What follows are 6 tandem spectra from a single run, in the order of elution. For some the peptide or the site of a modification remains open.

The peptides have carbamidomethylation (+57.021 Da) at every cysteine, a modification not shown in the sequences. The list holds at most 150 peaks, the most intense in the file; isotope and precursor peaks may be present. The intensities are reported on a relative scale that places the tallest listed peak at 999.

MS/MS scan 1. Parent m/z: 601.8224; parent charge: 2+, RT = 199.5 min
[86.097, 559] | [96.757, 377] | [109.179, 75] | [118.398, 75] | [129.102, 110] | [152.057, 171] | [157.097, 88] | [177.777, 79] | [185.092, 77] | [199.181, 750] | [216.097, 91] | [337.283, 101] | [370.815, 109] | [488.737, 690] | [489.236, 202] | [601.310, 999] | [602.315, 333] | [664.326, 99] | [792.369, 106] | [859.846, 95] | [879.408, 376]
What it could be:
1) LIPSQSTNSQK [high, 90%]
Peak labels:
- immonium L/I, 86.097
- y1-18, 129.102
- internal-PS-28, 157.097
- internal-PS, 185.092
- a2, 199.181
- internal-SQ, 216.097
- y9(2+), 488.737
- y9(2+) iso1, 489.236
- y6, 664.326
- y7, 792.369
- y8, 879.408

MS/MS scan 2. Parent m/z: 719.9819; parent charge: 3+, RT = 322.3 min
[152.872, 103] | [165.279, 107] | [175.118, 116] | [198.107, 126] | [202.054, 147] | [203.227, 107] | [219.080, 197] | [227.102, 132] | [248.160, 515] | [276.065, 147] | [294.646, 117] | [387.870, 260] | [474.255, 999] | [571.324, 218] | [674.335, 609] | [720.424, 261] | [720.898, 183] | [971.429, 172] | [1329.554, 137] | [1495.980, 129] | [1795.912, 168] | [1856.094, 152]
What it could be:
1) AM[+15.9949]NQEKDLDM[+15.9949]FEAEPETK [low, 60%]
Peak labels:
- b2, 219.080
- internal-EP, 227.102
- y2, 248.160
- y4, 474.255
- y6, 674.335

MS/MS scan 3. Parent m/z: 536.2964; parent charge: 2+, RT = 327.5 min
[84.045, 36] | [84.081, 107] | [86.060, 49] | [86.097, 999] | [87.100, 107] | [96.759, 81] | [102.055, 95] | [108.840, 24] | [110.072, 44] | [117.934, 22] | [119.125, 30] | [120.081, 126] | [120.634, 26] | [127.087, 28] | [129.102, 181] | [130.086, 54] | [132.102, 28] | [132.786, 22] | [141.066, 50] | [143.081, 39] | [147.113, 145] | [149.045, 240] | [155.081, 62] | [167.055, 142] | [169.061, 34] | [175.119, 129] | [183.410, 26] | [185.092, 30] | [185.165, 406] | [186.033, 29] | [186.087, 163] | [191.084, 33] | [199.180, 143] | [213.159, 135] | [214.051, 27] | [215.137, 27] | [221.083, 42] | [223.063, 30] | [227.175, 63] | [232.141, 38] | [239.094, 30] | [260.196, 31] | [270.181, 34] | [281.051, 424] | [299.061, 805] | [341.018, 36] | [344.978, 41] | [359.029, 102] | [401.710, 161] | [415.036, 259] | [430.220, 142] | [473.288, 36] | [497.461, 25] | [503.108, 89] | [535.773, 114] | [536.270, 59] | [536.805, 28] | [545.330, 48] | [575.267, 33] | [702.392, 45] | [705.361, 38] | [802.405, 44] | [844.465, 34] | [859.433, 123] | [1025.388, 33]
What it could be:
1) VLGPCGDILK [very high, 99%]
Peak labels:
- immonium K-17, 84.081
- immonium L/I, 86.097
- immonium L/I iso1, 87.100
- y1-18, 129.102
- y1-17, 130.086
- y1, 147.113
- a2, 185.165
- b2, 213.159
- y2, 260.196
- b3, 270.181
- y7(2+), 401.710
- y8(2+), 430.220
- y5, 545.330
- y6, 705.361
- y7, 802.405
- y8, 859.433

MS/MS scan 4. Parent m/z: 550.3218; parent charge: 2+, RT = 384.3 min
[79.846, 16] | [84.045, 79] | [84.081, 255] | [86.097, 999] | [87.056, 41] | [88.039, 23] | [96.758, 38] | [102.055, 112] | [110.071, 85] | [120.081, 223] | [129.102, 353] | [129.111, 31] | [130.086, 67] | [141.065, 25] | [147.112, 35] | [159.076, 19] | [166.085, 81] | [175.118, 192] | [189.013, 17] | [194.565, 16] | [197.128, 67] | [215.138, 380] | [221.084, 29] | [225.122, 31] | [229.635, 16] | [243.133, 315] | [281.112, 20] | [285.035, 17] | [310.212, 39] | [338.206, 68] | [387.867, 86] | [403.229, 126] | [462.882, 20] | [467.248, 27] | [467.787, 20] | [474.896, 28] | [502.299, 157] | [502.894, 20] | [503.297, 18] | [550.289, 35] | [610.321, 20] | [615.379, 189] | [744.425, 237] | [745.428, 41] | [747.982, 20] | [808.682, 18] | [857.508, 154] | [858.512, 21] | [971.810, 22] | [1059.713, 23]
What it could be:
1) ELIELVLDR [very high, 99%]
Peak labels:
- immonium E-18, 84.045
- immonium L/I, 86.097
- immonium D, 88.039
- a1, 102.055
- y1, 175.118
- a2, 215.138
- b2-18, 225.122
- b2, 243.133
- b3-18, 338.206
- y3, 403.229
- b4-18, 467.248
- y4, 502.299
- y5, 615.379
- y6, 744.425
- y6 iso1, 745.428
- y7, 857.508
- y7 iso1, 858.512

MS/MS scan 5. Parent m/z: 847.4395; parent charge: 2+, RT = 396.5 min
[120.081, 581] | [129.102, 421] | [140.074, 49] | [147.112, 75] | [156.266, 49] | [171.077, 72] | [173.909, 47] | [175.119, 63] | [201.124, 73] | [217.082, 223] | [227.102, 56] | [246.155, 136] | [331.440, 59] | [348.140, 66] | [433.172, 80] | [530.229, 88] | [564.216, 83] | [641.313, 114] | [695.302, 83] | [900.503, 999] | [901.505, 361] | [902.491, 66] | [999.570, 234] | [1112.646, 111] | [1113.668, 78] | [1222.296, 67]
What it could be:
1) TDFSMLVPETEALLK [high, 90%]
Peak labels:
- immonium F, 120.081
- y1-18, 129.102
- y1, 147.112
- b2, 217.082
- internal-PE, 227.102
- b4-18, 433.172
- b5-18, 564.216
- internal-PETEAL, 641.313
- b6, 695.302
- y8, 900.503
- y8 iso1, 901.505
- y9, 999.570
- y10, 1112.646

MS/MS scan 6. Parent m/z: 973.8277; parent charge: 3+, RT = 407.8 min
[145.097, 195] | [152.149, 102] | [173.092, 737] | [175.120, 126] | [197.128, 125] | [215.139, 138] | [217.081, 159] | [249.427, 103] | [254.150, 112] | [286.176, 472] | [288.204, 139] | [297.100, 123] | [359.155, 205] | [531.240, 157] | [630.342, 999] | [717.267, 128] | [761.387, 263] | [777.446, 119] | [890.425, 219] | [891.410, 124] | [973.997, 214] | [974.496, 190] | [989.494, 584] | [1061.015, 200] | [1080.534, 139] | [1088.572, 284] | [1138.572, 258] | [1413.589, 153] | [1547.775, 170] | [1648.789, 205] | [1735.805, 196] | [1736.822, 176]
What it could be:
1) TAITDAAGVASLLSTAECVVVEMPKEEK [high, 90%]
Peak labels:
- a2, 145.097
- b2, 173.092
- internal-IT-18, 197.128
- internal-IT, 215.139
- internal-TD, 217.081
- b3, 286.176
- internal-TDAA, 359.155
- y5, 630.342
- y6, 761.387
- y7, 890.425
- y8, 989.494
- y9, 1088.572
- y21(2+), 1138.572
- y14, 1648.789
- y15, 1735.805
- y15 iso1, 1736.822

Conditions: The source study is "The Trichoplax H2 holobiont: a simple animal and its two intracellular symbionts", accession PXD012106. This one is from Trichoplax sp. H2. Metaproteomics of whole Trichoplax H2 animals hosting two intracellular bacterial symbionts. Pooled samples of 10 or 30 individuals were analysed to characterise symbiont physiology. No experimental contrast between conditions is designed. Sample details: material: whole animals. Cleavage enzyme: trypsin. The fragmentation method was HCD, and the measurements were made on Q Exactive.